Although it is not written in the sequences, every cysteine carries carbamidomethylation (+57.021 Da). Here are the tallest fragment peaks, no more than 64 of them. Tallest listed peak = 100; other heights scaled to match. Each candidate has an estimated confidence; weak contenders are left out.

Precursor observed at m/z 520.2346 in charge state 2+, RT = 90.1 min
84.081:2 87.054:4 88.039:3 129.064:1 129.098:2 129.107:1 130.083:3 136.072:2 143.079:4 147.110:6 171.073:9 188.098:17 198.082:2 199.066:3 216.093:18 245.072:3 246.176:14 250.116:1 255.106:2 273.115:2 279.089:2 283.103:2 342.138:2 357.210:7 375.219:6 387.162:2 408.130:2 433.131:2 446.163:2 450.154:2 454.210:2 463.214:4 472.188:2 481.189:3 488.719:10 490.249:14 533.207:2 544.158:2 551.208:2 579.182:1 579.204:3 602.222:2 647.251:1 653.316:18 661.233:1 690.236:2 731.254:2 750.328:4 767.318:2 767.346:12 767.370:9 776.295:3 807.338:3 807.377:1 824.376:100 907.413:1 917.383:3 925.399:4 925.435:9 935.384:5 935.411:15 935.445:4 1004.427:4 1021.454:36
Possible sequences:
1) NTGNYDEVK (secure)
Mods: none
Formula: C43H66N12O18
Monoisotopic mass: 1038.4618 Da
Precursor error: -6.9 ppm
Fragment assignments: y7 = 824.376, y5 = 653.316, y4 = 490.249, y6 = 767.346, y8 = 925.435, y3-H2O = 357.210, y3 = 375.219, y8²⁺ = 463.214, y6-NH3 = 750.328, a1 = 87.054, b7-H2O = 776.295, y7-NH3 = 807.338, immonium D = 88.039, b3-H2O = 255.106, y8-H2O²⁺ = 454.210, b3 = 273.115, b5-NH3 = 533.207, immonium K-NH3 = 84.081, b4 = 387.162, b6-H2O = 647.251, y8-H2O = 907.413

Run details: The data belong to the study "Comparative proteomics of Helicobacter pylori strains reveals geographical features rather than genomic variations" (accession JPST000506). Protease: trypsin.